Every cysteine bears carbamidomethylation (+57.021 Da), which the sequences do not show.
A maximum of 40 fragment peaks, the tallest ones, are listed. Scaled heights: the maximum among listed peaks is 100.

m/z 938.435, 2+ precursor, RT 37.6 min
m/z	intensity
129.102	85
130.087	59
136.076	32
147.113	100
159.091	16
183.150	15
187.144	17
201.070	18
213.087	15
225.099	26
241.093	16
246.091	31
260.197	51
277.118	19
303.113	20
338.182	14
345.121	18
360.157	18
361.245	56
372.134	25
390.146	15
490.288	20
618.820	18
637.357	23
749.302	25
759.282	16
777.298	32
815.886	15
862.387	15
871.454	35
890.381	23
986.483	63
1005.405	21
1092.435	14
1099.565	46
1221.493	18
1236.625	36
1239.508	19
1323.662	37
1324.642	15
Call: MNGSYSHIDSFFETLK
How sure: very high, 99%
Other contenders: none in contention
Chemical formula: C84H122N20O27S
Calculated mass: 1874.8509 Da
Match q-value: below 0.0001
Protein: Triosephosphate isomerase (EmuJ_000416400, A0A068XX27)
Protein positions: 13-28
Taxon: Echinococcus multilocularis
Measured neutral mass: 1874.855 Da
Annotated peaks: 129.102 y1-18 | 130.087 y1-17 | 136.076 imm. Y | 147.113 y1 | 225.099 internal SH | 246.091 b2 | 260.197 y2 | 277.118 internal FE | 303.113 b3 | 338.182 internal SHI | 361.245 y3 | 372.134 b4-18 | 390.146 b4 | 490.288 y4 | 618.820 y10^2 | 637.357 y5 | 749.302 b13-18^2 | 759.282 b7-18 | 777.298 b7 | 815.886 y14^2 | 862.387 a8 | 871.454 y7 | 890.381 b8 | 986.483 y8 | 1005.405 b9 | 1092.435 b10 | 1099.565 y9 | 1221.493 b11-18 | 1236.625 y10 | 1239.508 b11 | 1323.662 y11

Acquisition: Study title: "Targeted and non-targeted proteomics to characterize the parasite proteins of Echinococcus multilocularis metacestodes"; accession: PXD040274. Sample species: Echinococcus multilocularis. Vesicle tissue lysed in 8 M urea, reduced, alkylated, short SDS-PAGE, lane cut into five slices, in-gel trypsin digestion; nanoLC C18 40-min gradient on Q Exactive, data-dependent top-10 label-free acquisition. Recorded for this sample: material: metacestode vesicle tissue; method: nanoLC C18, Q Exactive, data-dependent label-free. The proteins were cleaved with trypsin. Peptide fragmentation: HCD.